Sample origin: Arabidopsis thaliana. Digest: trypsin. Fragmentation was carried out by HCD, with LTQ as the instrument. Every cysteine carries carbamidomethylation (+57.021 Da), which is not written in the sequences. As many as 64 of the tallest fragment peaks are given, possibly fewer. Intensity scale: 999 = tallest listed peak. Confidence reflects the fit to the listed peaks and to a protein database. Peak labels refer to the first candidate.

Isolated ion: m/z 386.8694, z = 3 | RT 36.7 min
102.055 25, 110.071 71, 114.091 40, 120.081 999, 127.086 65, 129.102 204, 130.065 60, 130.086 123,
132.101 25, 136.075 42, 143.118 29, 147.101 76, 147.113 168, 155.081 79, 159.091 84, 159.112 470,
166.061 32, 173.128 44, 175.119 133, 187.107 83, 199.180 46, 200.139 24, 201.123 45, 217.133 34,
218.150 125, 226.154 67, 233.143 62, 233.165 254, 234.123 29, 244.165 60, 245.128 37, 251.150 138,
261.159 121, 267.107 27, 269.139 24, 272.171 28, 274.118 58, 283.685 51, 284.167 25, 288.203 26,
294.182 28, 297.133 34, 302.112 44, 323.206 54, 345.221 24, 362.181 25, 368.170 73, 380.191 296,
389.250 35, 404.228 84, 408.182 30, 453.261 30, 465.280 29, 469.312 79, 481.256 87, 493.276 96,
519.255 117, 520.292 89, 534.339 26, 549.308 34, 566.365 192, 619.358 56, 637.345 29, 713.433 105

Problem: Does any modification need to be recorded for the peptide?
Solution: The answer is no.

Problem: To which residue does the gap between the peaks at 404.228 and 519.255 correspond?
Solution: The gap amounts to 115.027; the matching residue is aspartate (D) at residue mass 115.027.

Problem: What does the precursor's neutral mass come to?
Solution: By the relation M = (m/z − 1.00728) × 3, M is 1157.586 Da.

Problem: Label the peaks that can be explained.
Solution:
ion	m/z
y1 +K	147.113
y2 +A	218.150
y3 +W	404.228
y4 +D	519.255
b2 +IH	251.150
b3 +E	380.191
b4 +I	493.276
y1-H2O	129.102
y1-NH3	130.086
y2-H2O	200.139
y2-NH3	201.123
b3-H2O	362.181
a4	465.280
IF-CO internal	233.165
IF internal	261.159
HE internal	267.107
DW-CO internal	274.118
DW internal	302.112
immonium E	102.055
immonium H	110.071
immonium F	120.081
immonium W	159.091

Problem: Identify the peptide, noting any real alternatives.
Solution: IHEIFDWAK [firm, 99%]

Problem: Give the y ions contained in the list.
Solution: y1, y2, y3 and y4.

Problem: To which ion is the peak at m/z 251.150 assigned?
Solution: m/z 251.150 = b2; the first 2 residues (IH), charge 1+.

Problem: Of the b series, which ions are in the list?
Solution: b2, b3 and b4.